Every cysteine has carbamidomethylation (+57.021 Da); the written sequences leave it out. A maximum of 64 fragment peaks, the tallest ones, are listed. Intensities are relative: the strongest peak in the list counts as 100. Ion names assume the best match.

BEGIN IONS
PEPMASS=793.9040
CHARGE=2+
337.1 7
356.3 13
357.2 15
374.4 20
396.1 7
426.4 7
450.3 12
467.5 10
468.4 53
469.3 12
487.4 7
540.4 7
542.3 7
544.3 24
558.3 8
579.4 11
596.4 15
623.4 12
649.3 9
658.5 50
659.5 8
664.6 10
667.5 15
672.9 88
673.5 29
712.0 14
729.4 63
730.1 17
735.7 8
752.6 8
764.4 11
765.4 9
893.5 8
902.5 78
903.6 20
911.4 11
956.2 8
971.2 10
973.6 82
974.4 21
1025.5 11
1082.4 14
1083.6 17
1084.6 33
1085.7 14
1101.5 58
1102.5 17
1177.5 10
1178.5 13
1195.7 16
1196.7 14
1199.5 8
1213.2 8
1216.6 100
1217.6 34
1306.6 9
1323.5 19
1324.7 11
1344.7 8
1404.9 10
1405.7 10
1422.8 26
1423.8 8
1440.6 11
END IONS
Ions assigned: [(374.4, "y3+"), (487.4, "y4+"), (544.3, "y5+"), (658.5, "y6+"), (902.5, "y8+"), (973.6, "y9+"), (1101.5, "y10+"), (1216.6, "y11+"), (1344.7, "y12+"), (672.9, "y12++"), (729.4, "y13++"), (1440.6, "b13+"), (356.3, "y3-H2O+"), (357.2, "y3-NH3+"), (1084.6, "y10-NH3+"), (1199.5, "y11-NH3+"), (468.4, "b4-H2O+"), (596.4, "b5-H2O+"), (667.5, "b6-H2O+"), (1025.5, "b9-H2O+"), (1195.7, "b11-H2O+"), (1422.8, "b13-H2O+"), (1083.6, "y10-H2O+ or b10-NH3+"), (659.5, "y6+ isotope"), (903.6, "y8+ isotope"), (974.4, "y9+ isotope"), (1085.7, "y10-NH3+ isotope"), (1102.5, "y10+ isotope"), (1196.7, "b11-H2O+ isotope"), (1217.6, "y11+ isotope")]
Assignment: EIKDQADENGIQVK
Assignment confidence: 0.99
Close rivals: none in contention
Modifications: none; Elemental formula: C66H111N19O26; Monoisotopic mass: 1585.7948 Da; Bonds covered: 11 of 13; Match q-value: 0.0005; Protein match: Ribosomal silencing factor RsfS (rsfS, P54457); Location: 54-67; Protein's organism: Bacillus subtilis; Precursor neutral mass: 1585.793 Da

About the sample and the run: Derived from Bacillus subtilis subsp. subtilis str. 168. The protease used was trypsin. Spectra were acquired on Q Exactive Plus. Fragment tolerance: 0.5 m/z.